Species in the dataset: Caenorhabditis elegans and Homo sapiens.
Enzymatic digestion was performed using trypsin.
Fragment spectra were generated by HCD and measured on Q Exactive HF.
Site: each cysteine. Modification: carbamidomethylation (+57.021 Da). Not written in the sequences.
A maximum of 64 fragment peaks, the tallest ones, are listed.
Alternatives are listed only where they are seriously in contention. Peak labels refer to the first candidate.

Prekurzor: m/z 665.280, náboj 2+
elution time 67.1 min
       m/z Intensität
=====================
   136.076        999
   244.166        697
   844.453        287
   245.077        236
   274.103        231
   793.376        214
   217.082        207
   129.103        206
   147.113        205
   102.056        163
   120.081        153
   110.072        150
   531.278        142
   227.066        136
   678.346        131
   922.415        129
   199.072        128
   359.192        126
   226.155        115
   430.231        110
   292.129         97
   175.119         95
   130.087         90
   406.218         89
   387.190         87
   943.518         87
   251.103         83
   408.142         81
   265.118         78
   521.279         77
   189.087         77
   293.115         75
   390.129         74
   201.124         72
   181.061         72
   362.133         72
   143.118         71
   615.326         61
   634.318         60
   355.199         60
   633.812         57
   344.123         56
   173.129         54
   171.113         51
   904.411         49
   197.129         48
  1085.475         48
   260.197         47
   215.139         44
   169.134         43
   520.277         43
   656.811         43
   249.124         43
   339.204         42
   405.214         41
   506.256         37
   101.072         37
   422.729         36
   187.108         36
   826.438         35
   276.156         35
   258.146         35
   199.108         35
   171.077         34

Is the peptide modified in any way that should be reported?
Modifications to report: none.

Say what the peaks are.
y1 147.113
y2 244.166
y4 430.231
y5 531.278
y6 678.346
y7 793.376
y8 922.415
y9 1085.475
b2 245.077
b3 408.142
y1-H2O 129.103
y1-NH3 130.087
y2-H2O 226.155
y3-H2O 355.199
y8-H2O 904.411
b2-H2O 227.066
b3-H2O 390.129
a1 102.056
a2 217.082
FT internal 249.124
YE-CO internal 265.118
YE internal 293.115
imm(F) 120.081
imm(Y) 136.076

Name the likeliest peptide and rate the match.
EDYEDFTGEPK (99%)
Probable co-eluting peptide: SEGIVPLQSGTNK (2+, m/z 665.36): b3 274.103, b4 387.190, y5 506.256, y6 634.318, y8 844.453, y9 943.518